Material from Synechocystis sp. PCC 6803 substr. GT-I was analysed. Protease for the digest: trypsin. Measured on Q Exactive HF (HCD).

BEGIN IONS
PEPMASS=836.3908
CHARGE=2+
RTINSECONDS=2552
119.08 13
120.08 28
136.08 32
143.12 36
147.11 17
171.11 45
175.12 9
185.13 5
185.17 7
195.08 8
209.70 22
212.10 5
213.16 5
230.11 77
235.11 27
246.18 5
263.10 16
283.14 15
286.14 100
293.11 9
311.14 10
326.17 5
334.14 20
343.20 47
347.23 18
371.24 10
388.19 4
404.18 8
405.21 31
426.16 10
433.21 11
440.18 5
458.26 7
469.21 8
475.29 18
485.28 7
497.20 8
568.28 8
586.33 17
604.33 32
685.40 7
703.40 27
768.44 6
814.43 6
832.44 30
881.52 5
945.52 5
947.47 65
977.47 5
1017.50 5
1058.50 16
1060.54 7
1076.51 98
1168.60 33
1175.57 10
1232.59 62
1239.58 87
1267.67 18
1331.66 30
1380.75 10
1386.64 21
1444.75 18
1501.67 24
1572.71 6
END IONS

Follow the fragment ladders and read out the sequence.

Since the precursor at m/z 836.3908 has charge 2+, its neutral mass is 1670.767 Da.

Stepping through the y ions from the C-terminus, beginning from water plus a proton (19.018):
y1 147.11: +128.09 = K
y2 246.18: +99.07 = V
y3 347.23: +101.05 = T
y4 475.29: +128.06 = Q
y5 604.33: +129.04 = E
y6 703.40: +99.07 = V
y7 832.44: +129.04 = E
y8 947.47: +115.03 = D
y9 1076.51: +129.04 = E
y10 1239.58: +163.07 = Y
y11 1386.64: +147.06 = F
y12 1501.67: +115.03 = D
y13 1572.71: +71.04 = A
Remaining mass between the last y ion and MH+: 99.06 = V

b-ion series, N-terminus onward, starting at 1.007 (a proton):
b2 171.11: +170.10 = perhaps A + V, or G + L/I (order unknown)
b3 286.14: +115.03 = D
b4 433.21: +147.07 = F

This spectrum was matched to VADFYEDEVEQTVK, which has a computed mass of 1670.768 Da.

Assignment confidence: secure
Peak assignments:
120.08: Imm-F
136.08: Imm-Y
143.12: a(2)+
147.11: y(1)+
171.11: b(2)+
212.10: int QT-H2O
230.11: int QT
235.11: int DF-CO
246.18: y(2)+
263.10: int DF
283.14: int FY-CO
286.14: b(3)+
293.11: int YE
311.14: int FY
334.14: int ADF
347.23: y(3)+
405.21: a(4)+
426.16: int DFY
433.21: b(4)+
440.18: int FYE
458.26: y(4)-NH3+
475.29: y(4)+
497.20: int ADFY
604.33: y(5)+
703.40: y(6)+
814.43: y(7)-H2O+
832.44: y(7)+
947.47: y(8)+
1058.50: y(9)-H2O+
1076.51: y(9)+
1239.58: y(10)+
1386.64: y(11)+
1501.67: y(12)+
1572.71: y(13)+